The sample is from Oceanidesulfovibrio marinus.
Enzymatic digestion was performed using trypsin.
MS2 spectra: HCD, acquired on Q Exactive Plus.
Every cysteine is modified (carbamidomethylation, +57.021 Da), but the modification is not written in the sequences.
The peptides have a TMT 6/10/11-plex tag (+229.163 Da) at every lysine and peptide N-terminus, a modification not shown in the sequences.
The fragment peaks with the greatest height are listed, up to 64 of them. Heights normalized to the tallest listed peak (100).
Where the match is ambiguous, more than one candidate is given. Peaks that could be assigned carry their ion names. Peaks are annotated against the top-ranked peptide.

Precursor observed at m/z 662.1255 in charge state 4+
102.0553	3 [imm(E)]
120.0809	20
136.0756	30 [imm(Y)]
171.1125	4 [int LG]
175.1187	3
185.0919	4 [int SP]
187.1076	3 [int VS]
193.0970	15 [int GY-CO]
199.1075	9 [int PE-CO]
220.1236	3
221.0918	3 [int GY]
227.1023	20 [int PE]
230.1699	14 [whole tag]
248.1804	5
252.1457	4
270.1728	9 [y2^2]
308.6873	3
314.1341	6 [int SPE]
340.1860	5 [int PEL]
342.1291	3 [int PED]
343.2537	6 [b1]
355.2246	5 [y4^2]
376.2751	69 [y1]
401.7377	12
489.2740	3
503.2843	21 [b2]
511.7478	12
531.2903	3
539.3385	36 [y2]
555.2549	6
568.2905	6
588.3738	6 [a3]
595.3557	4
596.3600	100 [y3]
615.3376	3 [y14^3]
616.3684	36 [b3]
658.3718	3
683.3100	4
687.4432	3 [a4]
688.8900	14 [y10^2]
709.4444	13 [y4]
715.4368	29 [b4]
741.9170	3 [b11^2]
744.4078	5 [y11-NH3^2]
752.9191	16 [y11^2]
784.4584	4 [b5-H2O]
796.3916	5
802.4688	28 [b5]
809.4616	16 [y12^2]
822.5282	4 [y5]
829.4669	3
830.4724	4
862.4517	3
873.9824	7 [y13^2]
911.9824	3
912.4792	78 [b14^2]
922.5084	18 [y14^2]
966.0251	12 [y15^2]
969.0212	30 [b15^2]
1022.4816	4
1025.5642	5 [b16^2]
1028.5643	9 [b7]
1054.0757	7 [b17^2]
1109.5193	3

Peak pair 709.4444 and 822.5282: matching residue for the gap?
The match is leucine or isoleucine (L/I): gap 113.0838, residue mass 113.0841.

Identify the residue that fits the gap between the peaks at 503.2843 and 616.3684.
Observed 113.0841, residue mass 113.0841, matched to leucine or isoleucine (L/I).

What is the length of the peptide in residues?
The peptide is 19 residues long.

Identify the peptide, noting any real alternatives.
#1 LCLVSPELQGRPEDILGYK (prob. 99%)

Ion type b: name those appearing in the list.
b1, b2, b3, b4, b5, b7, b11, b14, b15, b16 and b17.

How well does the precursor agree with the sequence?
+2.5 ppm, based on a calculated m/z of 662.1239.